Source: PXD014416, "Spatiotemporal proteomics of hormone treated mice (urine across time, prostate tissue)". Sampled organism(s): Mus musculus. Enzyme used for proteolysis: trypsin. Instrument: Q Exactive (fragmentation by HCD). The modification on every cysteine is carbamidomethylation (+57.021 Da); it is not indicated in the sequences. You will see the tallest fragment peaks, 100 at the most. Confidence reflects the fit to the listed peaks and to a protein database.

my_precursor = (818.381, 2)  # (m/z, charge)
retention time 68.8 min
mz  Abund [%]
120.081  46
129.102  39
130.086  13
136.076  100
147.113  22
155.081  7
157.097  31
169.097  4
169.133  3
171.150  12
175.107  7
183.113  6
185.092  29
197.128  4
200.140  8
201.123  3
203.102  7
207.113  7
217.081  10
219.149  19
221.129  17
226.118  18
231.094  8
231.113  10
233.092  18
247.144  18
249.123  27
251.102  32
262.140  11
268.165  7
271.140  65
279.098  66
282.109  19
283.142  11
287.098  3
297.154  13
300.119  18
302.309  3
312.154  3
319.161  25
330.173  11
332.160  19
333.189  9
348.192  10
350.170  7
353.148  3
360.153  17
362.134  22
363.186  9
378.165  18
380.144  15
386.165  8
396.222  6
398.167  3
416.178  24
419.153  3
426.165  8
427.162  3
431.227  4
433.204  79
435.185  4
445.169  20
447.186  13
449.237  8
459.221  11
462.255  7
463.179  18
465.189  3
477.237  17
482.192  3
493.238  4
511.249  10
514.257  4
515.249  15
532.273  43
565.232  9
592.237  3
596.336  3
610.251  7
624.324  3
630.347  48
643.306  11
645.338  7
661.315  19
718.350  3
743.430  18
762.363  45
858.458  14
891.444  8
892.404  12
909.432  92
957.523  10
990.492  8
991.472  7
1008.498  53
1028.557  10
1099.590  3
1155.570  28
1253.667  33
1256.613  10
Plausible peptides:
1. YDTTFVFTEVNGDK: 99%
Modifications: none; Monoisotopic mass: 1634.7464 Da; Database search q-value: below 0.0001; Taxon: Mus musculus; Neutral mass: 1634.747 Da; Stretches of unproven order: Y1-D2
Peak labels: {"F immonium": 120.081, "y1-H2O": 129.102, "y1-NH3": 130.086, "Y immonium": 136.076, "y1": 147.113, "internal TT-CO": 175.107, "internal TT-H2O": 185.092, "internal TT": 203.102, "internal DT": 217.081, "internal FV-CO": 219.149, "internal TF-CO": 221.129, "internal TF-H2O": 231.113, "internal FV": 247.144, "internal TF": 249.123, "a2": 251.102, "y2": 262.140, "internal VNG": 271.140, "b2": 279.098, "internal NGD": 287.098, "y3": 319.161, "internal TTF-H2O": 332.160, "internal TFV": 348.192, "internal TTF": 350.170, "internal FTE-H2O": 360.153, "b3-H2O": 362.134, "internal FTE": 378.165, "b3": 380.144, "internal VNGD": 386.165, "y4-NH3": 416.178, "y4": 433.204, "internal TTFV": 449.237, "b4-H2O": 463.179, "internal VFTE": 477.237, "y5-H2O": 514.257, "y5-NH3": 515.249, "y5": 532.273, "b5-H2O": 610.251, "y6-H2O": 643.306, "y6": 661.315, "y7": 762.363, "y8-NH3": 892.404, "y8": 909.432, "y9-H2O": 990.492, "y9-NH3": 991.472, "y9": 1008.498, "y10": 1155.570, "y11": 1256.613}